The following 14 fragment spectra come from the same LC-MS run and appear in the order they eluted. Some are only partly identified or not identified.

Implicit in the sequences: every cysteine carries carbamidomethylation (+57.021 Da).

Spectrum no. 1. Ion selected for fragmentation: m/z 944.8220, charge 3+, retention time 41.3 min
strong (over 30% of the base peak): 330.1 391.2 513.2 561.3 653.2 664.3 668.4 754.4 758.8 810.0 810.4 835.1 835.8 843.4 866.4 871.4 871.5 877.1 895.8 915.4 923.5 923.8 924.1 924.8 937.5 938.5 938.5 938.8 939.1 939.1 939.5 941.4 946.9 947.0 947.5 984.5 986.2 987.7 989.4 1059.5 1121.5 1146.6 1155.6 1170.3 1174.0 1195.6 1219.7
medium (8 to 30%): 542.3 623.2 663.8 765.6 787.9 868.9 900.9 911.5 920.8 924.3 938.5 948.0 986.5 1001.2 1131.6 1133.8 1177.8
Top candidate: EAEIKN[+0.9840]GRLAMIGM[+15.9949]FGLEVQSHVTGK 0.60; EAEIKNGRLAMIGM[+15.9949]FGLEVQ[+0.9840]SHVTGK 0.05
Labelled peaks under the best match:
- 330.1: b(3)
- 542.3: b(10) 2+
- 664.3: b(12) 2+
- 810.0: y(15) 2+
- 939.1: precursor-H2O 3+
- 984.5: y(9)
- 989.4: b(18) 2+
- 1131.6: y(21) 2+
- 1146.6: b(21) 2+
- 1195.6: y(22) 2+

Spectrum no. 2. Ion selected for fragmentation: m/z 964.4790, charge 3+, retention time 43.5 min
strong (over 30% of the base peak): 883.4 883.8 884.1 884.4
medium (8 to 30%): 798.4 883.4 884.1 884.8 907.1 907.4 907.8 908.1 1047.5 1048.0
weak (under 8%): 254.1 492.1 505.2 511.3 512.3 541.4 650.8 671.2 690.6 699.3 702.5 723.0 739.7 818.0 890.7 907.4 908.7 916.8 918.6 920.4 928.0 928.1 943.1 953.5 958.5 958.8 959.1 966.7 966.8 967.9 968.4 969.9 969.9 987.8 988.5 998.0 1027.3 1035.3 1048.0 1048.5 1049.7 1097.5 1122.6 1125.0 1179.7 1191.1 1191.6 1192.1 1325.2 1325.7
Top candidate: no peptide assigned

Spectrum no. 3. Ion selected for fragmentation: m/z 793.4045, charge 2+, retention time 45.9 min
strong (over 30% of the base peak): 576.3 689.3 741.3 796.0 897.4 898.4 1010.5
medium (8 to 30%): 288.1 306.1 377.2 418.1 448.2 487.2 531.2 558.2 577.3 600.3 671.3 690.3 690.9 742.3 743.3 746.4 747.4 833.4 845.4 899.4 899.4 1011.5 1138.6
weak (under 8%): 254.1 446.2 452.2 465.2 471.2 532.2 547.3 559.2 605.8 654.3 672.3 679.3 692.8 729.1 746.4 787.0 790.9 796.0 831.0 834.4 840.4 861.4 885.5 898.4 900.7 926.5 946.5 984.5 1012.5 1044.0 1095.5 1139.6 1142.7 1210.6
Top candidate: ASFAAQIGVPIIM[+15.9949]HD 0.99
Elemental formula: C71H112N18O21S; Calculated mass: 1584.7970 Da; Matched intensity: 64%; Source protein: Ribulose bisphosphate carboxylase large chain (rbcL, P00878)
Labelled peaks:
- 288.1: b(3)-H2O
- 306.1: b(3)
- 377.2: b(4)
- 418.1: y(3)
- 448.2: b(5)
- 531.2: y(4)
- 532.2: y(4) isotope
- 558.2: b(6)-H2O
- 576.3: b(6)
- 577.3: b(6) isotope
- 671.3: b(7)-H2O
- 689.3: b(7)
- 690.3: b(7) isotope
- 741.3: y(6)
- 742.3: y(6) isotope
- 746.4: b(8)
- 840.4: y(7)
- 845.4: b(9)
- 897.4: y(8)
- 898.4: y(8) isotope
- 1010.5: y(9)
- 1011.5: y(9) isotope
- 1138.6: y(10)
- 1139.6: y(10) isotope

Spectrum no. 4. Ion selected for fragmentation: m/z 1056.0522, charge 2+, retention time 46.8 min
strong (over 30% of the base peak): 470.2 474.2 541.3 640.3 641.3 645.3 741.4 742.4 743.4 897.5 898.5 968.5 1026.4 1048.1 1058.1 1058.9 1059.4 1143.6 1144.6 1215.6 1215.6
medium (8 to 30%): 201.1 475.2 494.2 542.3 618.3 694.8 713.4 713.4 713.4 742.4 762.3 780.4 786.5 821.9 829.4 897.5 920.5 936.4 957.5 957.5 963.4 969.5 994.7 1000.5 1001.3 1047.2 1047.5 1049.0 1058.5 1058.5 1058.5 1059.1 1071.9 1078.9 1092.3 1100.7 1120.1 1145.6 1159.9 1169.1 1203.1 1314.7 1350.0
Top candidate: ALVGEAVTGVAWQNAGLVEAR 0.85
Elemental formula: C93H151N27O29; Calculated mass: 2110.1171 Da; Matched intensity: 41%; Source protein: Chloroplast light-harvesting protein CP29 Lhcb4 (A4QPH7)
Labelled peaks:
- 470.2: b(5)
- 474.2: y(4)
- 541.3: b(6)
- 542.3: b(6) isotope
- 640.3: b(7)
- 641.3: b(7) isotope
- 713.4: a(8)
- 741.4: b(8)
- 742.4: b(8) isotope
- 780.4: b(9)-H2O
- 821.9: y(16) 2+
- 829.4: y(8)
- 897.5: b(10)
- 957.5: y(9)
- 968.5: b(11)
- 969.5: b(11) isotope
- 1047.2: precursor-H2O 2+
- 1143.6: y(10)
- 1144.6: y(10) isotope

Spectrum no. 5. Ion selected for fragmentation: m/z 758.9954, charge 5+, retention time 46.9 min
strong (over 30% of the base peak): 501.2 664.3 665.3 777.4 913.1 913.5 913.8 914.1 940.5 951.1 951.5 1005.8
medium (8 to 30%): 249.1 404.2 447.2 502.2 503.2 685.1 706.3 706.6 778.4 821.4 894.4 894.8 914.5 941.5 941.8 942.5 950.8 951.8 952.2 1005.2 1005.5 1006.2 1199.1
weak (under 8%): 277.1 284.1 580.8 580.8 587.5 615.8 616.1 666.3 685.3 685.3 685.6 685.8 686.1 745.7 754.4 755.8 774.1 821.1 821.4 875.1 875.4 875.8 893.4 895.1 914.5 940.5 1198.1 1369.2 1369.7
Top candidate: AGSKPYAARYVGSMVSDVHRTILYGGIYLYPADAK at M+1 0.90
Elemental formula: C173H265N45O49S; Calculated mass: 3788.9349 Da; Matched intensity: 45%
Labelled peaks:
- 404.2: y(4)
- 501.2: y(5)
- 502.2: y(5) isotope
- 664.3: y(6)
- 665.3: y(6) isotope
- 777.4: y(7)
- 778.4: y(7) isotope
- 894.4: b(25) 3+
- 913.5: b(26) 3+
- 940.5: y(8)
- 951.1: b(27) 3+
- 1005.5: b(28) 3+
- 1369.2: b(26) 2+

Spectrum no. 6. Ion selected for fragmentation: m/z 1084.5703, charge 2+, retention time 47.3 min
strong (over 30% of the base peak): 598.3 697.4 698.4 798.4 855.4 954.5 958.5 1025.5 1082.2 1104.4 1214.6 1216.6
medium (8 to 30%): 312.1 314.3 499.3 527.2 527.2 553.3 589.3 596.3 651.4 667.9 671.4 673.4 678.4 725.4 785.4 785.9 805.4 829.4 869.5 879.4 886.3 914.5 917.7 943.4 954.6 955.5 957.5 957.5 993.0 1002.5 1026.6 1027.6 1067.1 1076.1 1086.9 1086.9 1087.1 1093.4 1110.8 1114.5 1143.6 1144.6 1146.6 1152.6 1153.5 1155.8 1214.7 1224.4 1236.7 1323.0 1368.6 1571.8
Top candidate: GALVGEAVTGVAWQNAGLVEAR 0.99
Elemental formula: C95H154N28O30; Calculated mass: 2167.1386 Da; Matched intensity: 37%; Source protein: Chloroplast light-harvesting protein CP29 Lhcb4 (A4QPH7)
Labelled peaks:
- 499.3: a(6)
- 527.2: b(6)
- 598.3: b(7)
- 697.4: b(8)
- 785.9: y(15) 2+
- 798.4: b(9)
- 829.4: y(8)
- 855.4: b(10)
- 914.5: y(18) 2+
- 954.5: b(11)
- 957.5: y(9)
- 1025.5: b(12)
- 1026.6: b(12) isotope
- 1143.6: y(10)
- 1214.6: y(11)

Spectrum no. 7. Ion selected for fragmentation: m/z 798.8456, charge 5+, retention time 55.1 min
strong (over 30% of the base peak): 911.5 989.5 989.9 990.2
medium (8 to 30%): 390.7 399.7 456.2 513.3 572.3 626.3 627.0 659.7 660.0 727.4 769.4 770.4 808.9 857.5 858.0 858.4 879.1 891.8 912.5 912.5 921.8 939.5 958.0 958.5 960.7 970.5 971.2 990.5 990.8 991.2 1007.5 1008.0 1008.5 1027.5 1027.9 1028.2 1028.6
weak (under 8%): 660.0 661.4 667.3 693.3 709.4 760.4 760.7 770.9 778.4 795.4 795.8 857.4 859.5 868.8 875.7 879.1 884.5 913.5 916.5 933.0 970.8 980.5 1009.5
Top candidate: N[+0.9840]GRLALTALLGFEVQRHVVGGSPLANLADHLQQPLQR 0.85
Elemental formula: C176H289N55O51; Calculated mass: 3989.1712 Da; Matched intensity: 42%; Source protein: Chloroplast light-harvesting complex I protein (Lhca4, A8HPC1)
Labelled peaks:
- 399.7: b(8) 2+
- 456.2: b(9) 2+
- 513.3: y(4) or b(5)
- 626.3: b(6)
- 660.0: y(11) 2+ or b(18) 3+
- 709.4: b(7)-H2O
- 727.4: b(7)
- 769.4: y(6)
- 770.4: y(6) isotope
- 795.4: precursor-H2O 5+
- 808.9: y(14) 2+
- 857.5: y(15) 2+
- 911.5: b(9)
- 912.5: b(9) isotope
- 921.8: y(25) 3+
- 939.5: b(17) 2+
- 958.5: y(18) 2+
- 989.9: y(27) 3+
- 1008.0: y(19) 2+
- 1027.5: y(28) 3+

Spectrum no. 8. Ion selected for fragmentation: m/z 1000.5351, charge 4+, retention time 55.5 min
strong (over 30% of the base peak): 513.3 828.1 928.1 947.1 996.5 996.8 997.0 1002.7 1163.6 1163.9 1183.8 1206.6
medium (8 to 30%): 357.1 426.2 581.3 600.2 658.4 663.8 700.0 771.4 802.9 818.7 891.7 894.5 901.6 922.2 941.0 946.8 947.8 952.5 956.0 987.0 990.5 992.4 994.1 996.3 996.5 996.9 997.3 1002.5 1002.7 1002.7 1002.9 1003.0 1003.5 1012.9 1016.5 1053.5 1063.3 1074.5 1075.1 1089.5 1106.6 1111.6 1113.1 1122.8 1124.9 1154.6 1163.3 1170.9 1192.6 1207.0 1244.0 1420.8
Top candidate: AAEIKN[+0.9840]GRLAMIGMFGLEVQNHVTAQGPVANLIEHLR 0.30
Labelled peaks:
- 513.3: b(5)
- 581.3: y(10) 2+
- 663.8: b(13) 2+
- 802.9: b(15) 2+
- 828.1: b(23) 3+
- 894.5: y(7)
- 928.1: b(26) 3+
- 947.1: b(27) 3+
- 952.5: b(18) 2+
- 992.4: y(27) 3+
- 996.3: precursor-H2O 4+
- 1113.1: y(20) 2+
- 1124.9: y(31) 3+
- 1163.3: y(32) 3+
- 1192.6: b(34) 3+

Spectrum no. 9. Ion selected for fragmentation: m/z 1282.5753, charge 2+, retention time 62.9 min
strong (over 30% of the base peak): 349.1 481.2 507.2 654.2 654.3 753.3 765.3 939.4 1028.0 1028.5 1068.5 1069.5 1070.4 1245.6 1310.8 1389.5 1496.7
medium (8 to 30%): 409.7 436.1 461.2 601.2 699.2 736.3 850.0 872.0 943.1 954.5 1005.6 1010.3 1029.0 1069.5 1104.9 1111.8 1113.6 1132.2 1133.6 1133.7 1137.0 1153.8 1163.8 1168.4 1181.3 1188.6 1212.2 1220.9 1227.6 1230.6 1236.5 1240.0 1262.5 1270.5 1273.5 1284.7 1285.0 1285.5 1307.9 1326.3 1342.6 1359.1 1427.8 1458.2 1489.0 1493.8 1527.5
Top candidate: AFCQFVWEPINQMFDAVMSDK at M+1 0.30; AFCQFVWEPIN[+0.9840]QMFDAVMSDK 0.10
Deamidation and a 13C precursor both add about 1 Da.
Labelled peaks under the best match:
- 349.1: y(3)
- 507.2: b(4)
- 654.2: b(5)
- 736.3: b(6)-NH3
- 753.3: b(6)
- 765.3: y(7)
- 939.4: b(7)
- 1068.5: b(8)
- 1285.5: y(11)

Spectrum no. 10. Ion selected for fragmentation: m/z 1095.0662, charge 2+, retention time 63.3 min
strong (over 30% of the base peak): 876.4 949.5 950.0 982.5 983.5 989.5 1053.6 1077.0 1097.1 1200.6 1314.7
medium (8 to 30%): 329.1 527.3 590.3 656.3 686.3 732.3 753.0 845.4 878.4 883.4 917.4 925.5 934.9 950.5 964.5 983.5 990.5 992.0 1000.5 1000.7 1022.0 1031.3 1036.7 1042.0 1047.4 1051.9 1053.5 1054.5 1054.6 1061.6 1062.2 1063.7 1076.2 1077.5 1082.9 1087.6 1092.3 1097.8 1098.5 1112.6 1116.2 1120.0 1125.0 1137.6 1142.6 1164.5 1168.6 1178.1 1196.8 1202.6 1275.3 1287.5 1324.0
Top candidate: TGASPIENLVAFINDGANITTA 0.90
Elemental formula: C95H153N25O34; Calculated mass: 2188.1012 Da; Matched intensity: 26%; Source protein: Chloroplast light-harvesting complex I protein (Lhca9, A8HPE0)
Labelled peaks:
- 527.3: b(6)
- 590.3: y(6)
- 656.3: b(7)
- 876.4: y(9)
- 883.4: b(9)
- 964.5: b(10)-H2O
- 982.5: b(10)
- 989.5: y(10)
- 990.5: y(10) isotope
- 1053.6: b(11)
- 1054.5: b(11) isotope
- 1200.6: b(12)

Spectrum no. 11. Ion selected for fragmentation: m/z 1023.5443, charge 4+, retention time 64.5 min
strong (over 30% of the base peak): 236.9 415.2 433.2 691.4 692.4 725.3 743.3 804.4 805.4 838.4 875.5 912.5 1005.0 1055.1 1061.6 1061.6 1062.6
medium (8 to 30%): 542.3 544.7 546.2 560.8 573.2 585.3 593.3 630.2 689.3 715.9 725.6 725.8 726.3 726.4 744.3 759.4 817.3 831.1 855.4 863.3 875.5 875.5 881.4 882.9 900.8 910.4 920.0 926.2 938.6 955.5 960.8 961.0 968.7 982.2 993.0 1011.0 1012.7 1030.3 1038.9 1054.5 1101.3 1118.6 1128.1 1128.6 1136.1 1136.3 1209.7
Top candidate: LN[+0.9840]GEGTGLPLGINDPILFWVM[+15.9949]LTVFTTIWALWATSVK 0.80
Labelled peaks:
- 415.2: b(4)
- 573.2: b(6)
- 630.2: b(7)
- 691.4: y(6)
- 692.4: y(6) isotope
- 725.3: b(8)-H2O or b(15) 2+
- 743.3: b(8)
- 744.3: b(8) isotope
- 804.4: y(7)
- 805.4: y(7) isotope
- 875.5: y(8)
- 912.5: b(18) 2+
- 1005.0: b(19) 2+
- 1054.5: b(20) 2+
- 1061.6: y(9)
- 1062.6: y(9) isotope
- 1128.6: b(21) 2+
- 1209.7: a(13)

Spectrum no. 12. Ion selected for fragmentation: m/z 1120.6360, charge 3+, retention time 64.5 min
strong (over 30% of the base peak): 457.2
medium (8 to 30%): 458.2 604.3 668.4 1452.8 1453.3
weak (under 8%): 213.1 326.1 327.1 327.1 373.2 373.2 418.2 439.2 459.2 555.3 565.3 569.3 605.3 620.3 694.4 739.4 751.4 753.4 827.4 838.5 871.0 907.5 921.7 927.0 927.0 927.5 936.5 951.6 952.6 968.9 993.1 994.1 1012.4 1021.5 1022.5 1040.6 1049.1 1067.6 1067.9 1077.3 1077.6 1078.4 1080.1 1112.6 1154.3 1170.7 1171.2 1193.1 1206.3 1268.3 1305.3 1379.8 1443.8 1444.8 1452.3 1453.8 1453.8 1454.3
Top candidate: LSTAPVVAVLWFTLTASLLIEINRFFPDIL 0.90
Elemental formula: C163H255N35O41; Calculated mass: 3358.8945 Da; Matched intensity: 55%; Source protein: Photosystem I reaction center subunit IX (psaJ, P30394)
Labelled peaks:
- 373.2: b(4)
- 439.2: y(4)-H2O
- 457.2: y(4)
- 458.2: y(4) isotope
- 569.3: b(6)
- 604.3: y(5)
- 605.3: y(5) isotope
- 668.4: b(7)
- 739.4: b(8)
- 751.4: y(6)
- 838.5: b(9)
- 907.5: y(7)
- 927.0: b(18)-H2O 2+
- 951.6: b(10)
- 1021.5: y(8)
- 1049.1: b(20) 2+
- 1305.3: b(24) 2+
- 1452.3: b(26) 2+

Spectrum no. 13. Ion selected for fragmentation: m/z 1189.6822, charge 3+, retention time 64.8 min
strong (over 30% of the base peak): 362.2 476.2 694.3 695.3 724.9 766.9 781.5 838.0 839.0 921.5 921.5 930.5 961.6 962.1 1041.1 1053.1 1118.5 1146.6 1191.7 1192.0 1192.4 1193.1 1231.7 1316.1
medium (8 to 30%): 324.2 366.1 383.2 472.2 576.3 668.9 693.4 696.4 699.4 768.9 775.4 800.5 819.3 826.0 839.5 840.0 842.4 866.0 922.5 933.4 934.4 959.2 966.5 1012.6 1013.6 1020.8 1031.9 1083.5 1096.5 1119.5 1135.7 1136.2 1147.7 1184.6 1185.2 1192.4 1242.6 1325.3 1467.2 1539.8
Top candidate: IRGTLLLSLAFM[+15.9949]EALTIYGLVVALAIIFANPFV at M+1 0.50; IRGTLLLSLAFM[+15.9949]EALTIYGLVVALAIIFAN[+0.9840]PFV 0.25
Deamidation and a 13C precursor both add about 1 Da.
Labelled peaks under the best match:
- 362.2: y(3)
- 476.2: y(4)
- 694.3: y(6)
- 766.9: b(14) 2+
- 921.5: b(17)-H2O 2+
- 930.5: b(17) 2+
- 1041.1: b(19) 2+
- 1146.6: b(21) 2+
- 1231.7: b(23) 2+

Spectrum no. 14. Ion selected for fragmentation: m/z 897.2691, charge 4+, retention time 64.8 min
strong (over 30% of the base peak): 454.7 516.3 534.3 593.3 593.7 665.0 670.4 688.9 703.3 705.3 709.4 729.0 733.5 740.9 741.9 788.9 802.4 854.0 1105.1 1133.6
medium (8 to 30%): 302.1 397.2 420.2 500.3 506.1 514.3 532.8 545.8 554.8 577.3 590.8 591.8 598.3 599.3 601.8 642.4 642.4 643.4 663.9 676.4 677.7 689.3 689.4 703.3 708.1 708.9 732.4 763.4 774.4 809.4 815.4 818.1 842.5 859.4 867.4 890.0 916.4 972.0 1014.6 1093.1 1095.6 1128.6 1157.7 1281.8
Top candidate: HPAKTLFLISAITSLLAFTLSLIAIFVPWSWK at M+1 0.90
Elemental formula: C178H274N38O40; Calculated mass: 3584.0575 Da; Matched intensity: 22%
Labelled peaks:
- 420.2: y(3)
- 454.7: b(8) 2+
- 554.8: b(10) 2+
- 593.7: b(17) 3+
- 676.4: b(19) 3+
- 703.3: y(5)
- 740.9: b(14) 2+
- 802.4: y(6)
- 854.0: b(16) 2+
- 890.0: b(17) 2+
- 1133.6: y(9)

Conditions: Sample from Euglena gracilis. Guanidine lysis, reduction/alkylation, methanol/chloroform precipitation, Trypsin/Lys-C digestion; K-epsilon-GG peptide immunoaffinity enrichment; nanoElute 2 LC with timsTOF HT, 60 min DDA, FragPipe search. Protease: trypsin. Fragment m/z values are accurate only to about 0.5.